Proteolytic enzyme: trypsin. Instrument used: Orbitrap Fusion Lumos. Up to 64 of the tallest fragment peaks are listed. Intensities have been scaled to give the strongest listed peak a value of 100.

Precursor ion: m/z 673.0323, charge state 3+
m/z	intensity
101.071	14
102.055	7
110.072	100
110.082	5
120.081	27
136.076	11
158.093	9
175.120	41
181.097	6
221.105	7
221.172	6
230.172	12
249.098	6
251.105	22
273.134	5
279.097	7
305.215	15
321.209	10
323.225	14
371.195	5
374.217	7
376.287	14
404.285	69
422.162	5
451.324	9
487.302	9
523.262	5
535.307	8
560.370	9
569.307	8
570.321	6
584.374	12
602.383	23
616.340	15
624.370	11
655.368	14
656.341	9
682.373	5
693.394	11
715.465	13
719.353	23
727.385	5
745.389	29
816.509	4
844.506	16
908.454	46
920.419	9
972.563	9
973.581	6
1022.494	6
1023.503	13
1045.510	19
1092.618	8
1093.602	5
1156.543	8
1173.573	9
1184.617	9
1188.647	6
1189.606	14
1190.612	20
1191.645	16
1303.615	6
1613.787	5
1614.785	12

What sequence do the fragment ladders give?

The uncharged mass of the precursor at m/z 673.0323 (3+) is 2016.075 Da.

Beginning at water plus a proton (19.018), read the y ions from the C-terminus:
y1 175.120: +156.102 = R
y3 374.217: +199.097 = a gap (could be A + Q, in either order)
y4 487.302: +113.085 = L/I
y5 616.340: +129.038 = E
y6 745.389: +129.049 = E
y7 908.454: +163.065 = Y
y8 1045.510: +137.056 = H
y9 1173.573: +128.063 = Q
y 1613.787: +440.214 = residues left unassigned
Taking the last y ion from MH+ leaves 403.30 = V with the terminal +304.21

We read the b series from the N-terminus, starting from a proton (1.007):
b1 404.285: +403.278 = V with the terminal +304.21
b3 602.383: +198.098 = a gap (could be P + T, in either order)
b4 715.465: +113.082 = L/I
b5 844.506: +129.041 = E
b6 972.563: +128.057 = Q

Sequence with mass gaps: [+304.2071]-V[gap 198.098]LEQHYEEL[gap 199.097]R. L = Leu or Ile.

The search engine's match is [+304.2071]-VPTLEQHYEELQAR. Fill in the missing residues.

198.098 = PT (calculated 198.100)
199.097 = QA (calculated 199.096)
Whole peptide: calculated 2016.060 Da, measured 2016.075.

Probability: 0.99
Fragment annotation: {"101.071": "Imm-Q", "102.055": "Imm-E", "110.072": "Imm-H", "136.076": "Imm-Y", "158.093": "y1-NH3", "175.120": "y1", "305.215": "intact tag", "371.195": "LEQ internal", "374.217": "y3", "376.287": "a1", "404.285": "b1", "487.302": "y4", "523.262": "y8²⁺", "584.374": "b3-H2O", "602.383": "b3", "616.340": "y5", "715.465": "b4", "727.385": "y6-H2O", "745.389": "y6", "844.506": "b5", "908.454": "y7", "972.563": "b6", "1045.510": "y8", "1092.618": "b7-NH3", "1156.543": "y9-NH3", "1173.573": "y9", "1613.787": "y13"}